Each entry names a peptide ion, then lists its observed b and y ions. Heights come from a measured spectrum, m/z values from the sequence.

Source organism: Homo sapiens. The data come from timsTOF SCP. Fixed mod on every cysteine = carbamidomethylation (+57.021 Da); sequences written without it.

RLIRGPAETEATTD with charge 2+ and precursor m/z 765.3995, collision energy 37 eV
<pre>
383.277  40.7 = b3
407.177  69.0 = y4
539.378  100.0 = b4
596.399  53.1 = b5
764.489  42.5 = b7
766.310  58.4 = y7
934.400  72.6 = y9
991.421  69.9 = y10
</pre>

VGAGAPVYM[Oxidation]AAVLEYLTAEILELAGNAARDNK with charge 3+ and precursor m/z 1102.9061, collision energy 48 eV
<pre>
285.156  78.0 = b4
356.193  100.0 = b5
453.246  32.6 = b6
552.314  94.7 = b7
715.377  52.3 = b8
845.422  56.1 = y8
916.460  54.5 = y9
933.450  32.6 = b10
1102.582  71.2 = y20++
1103.555  20.5 = b12
1296.671  63.6 = y24++
1345.682  16.7 = b14
</pre>

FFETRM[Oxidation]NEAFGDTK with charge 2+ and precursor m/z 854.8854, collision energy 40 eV
<pre>
248.160  86.9 = y2
420.209  92.5 = y4
424.187  38.3 = b3
567.277  82.2 = y5
638.314  100.0 = y6
681.336  93.5 = b5
1142.494  23.4 = b9
1561.695  8.4 = y13
</pre>